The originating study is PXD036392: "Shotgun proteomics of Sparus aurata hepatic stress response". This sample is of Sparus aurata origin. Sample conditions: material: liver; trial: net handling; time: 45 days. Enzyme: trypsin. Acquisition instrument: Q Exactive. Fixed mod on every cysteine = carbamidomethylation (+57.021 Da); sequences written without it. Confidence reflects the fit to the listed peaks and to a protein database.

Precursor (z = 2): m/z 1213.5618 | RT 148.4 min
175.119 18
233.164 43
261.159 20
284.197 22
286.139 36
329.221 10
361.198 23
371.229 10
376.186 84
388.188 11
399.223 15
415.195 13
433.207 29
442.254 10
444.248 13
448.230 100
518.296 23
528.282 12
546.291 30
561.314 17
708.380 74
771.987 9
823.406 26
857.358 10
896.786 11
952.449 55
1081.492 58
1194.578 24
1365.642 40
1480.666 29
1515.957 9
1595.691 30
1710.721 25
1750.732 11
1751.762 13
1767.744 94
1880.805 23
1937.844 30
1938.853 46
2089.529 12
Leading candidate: IFDLGLGDDDGNLEEDFISWR
Confidence: high, 99%
Lower-ranked matches: n/a
Molecular formula: C108H156N26O38
Theoretical neutral mass: 2425.1074 Da
Explained intensity: 86%
Bond coverage: 18 of 20
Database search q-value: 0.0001
Protein: NADPH--cytochrome P450 reductase (POR, A0A671WTI9)
Position in protein: 245-265
Species: Sparus aurata
Neutral mass: 2425.109 Da
Labelled peaks: [(175.12, "y(1)"), (361.20, "y(2)"), (448.23, "y(3)"), (561.31, "y(4)"), (708.38, "y(5)"), (823.41, "y(6)"), (952.45, "y(7)"), (1081.49, "y(8)"), (1194.58, "y(9)"), (1365.64, "y(11)"), (1480.67, "y(12)"), (1595.69, "y(13)"), (1710.72, "y(14)"), (1767.74, "y(15)"), (1937.84, "y(17)"), (261.16, "b(2)"), (376.19, "b(3)"), (546.29, "b(5)"), (528.28, "b(5)-H2O"), (233.16, "a(2)"), (518.30, "a(5)"), (284.20, "int(LGL)"), (286.14, "int(DLG)"), (399.22, "int(DLGL)"), (433.21, "int(FDLG)"), (1938.85, "y(17) isotope")]